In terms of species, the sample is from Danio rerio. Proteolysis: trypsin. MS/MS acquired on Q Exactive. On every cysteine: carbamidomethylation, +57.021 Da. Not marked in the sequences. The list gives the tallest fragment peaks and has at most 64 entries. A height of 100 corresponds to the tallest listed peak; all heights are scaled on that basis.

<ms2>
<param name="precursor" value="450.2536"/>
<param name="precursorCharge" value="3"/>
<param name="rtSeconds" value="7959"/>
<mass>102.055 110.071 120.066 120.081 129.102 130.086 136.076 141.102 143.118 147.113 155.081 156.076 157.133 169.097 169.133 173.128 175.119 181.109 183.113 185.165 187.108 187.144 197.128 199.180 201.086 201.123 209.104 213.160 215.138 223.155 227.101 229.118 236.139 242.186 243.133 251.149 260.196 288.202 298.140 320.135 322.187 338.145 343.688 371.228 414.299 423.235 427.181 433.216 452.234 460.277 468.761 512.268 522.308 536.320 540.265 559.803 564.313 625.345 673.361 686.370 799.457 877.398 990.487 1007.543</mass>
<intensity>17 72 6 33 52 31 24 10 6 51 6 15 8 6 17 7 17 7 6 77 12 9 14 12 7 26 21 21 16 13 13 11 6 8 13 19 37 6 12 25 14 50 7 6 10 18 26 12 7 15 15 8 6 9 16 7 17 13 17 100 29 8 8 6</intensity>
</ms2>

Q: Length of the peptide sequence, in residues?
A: 12 residues in total.

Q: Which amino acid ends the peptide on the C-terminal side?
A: K, lysine.

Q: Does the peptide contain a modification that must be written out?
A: No, there is none to report.

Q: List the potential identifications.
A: VLEAHLPEAELK (confident, 99%)

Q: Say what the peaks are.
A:
- 147.113: y1
- 260.196: y2
- 460.277: y4
- 686.370: y6
- 343.688: y6^2
- 799.457: y7
- 468.761: y8^2
- 1007.543: y9
- 625.345: y11^2
- 213.160: b2
- 129.102: y1-18
- 130.086: y1-17
- 242.186: y2-18
- 371.228: y3-18
- 185.165: a2
- 181.109: internal AH-28
- 201.086: internal EA
- 209.104: internal AH
- 215.138: internal LE-28
- 223.155: internal HL-28
- 227.101: internal PE
- 243.133: internal LE
- 251.149: internal HL
- 298.140: internal PEA
- 320.135: internal EAH-18
- 322.187: internal AHL
- 338.145: internal EAH
- 427.181: internal PEAE
- 540.265: internal PEAEL
- 102.055: Imm-E
- 110.071: Imm-H

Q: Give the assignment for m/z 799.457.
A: Identity of m/z 799.457: y7 - the last 7 residues (LPEAELK), charge 1+.

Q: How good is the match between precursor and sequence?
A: We calculate m/z 450.2539, so the error is -0.6 ppm.

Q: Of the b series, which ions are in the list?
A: b2.

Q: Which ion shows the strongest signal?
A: The identity of the m/z 686.370 peak is y6: the last 6 residues (PEAELK), charge 1+.